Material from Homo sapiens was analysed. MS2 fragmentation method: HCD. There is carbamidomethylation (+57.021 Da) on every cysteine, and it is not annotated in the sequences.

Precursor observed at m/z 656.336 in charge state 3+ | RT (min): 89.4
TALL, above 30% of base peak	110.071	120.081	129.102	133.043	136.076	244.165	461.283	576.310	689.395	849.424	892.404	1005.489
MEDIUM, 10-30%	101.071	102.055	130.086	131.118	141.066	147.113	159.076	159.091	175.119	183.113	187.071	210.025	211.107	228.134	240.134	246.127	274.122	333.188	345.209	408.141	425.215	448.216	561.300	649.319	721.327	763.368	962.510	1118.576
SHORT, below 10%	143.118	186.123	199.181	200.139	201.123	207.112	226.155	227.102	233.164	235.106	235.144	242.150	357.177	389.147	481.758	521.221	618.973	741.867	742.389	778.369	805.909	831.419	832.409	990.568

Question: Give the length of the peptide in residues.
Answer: The peptide has 16 residues.

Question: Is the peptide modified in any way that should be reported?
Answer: No, none.

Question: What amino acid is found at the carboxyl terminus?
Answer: Residue: lysine (K).

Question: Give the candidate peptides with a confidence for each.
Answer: LNEKDYELLCLDGTRK
P(correct): 99%

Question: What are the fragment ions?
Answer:
849.424 → y7
461.283 → y4
576.310 → y5
129.102 → y1-H2O
136.076 → immonium Y
689.395 → y6
133.043 → immonium C(cam)
892.404 → b7
1005.489 → b8
147.113 → y1
228.134 → b2
102.055 → immonium E
962.510 → y8
159.076 → internal GT
425.215 → y7^2
246.127 → internal LC-CO
141.066 → internal GT-H2O
274.122 → internal LC
130.086 → y1-NH3
408.141 → internal DYE
211.107 → b2-NH3
1118.576 → b9
763.368 → b6
481.758 → y8^2
200.139 → a2
805.909 → y13^2
831.419 → y7-H2O
741.867 → y12^2
521.221 → internal DYEL
357.177 → b3
389.147 → internal CLD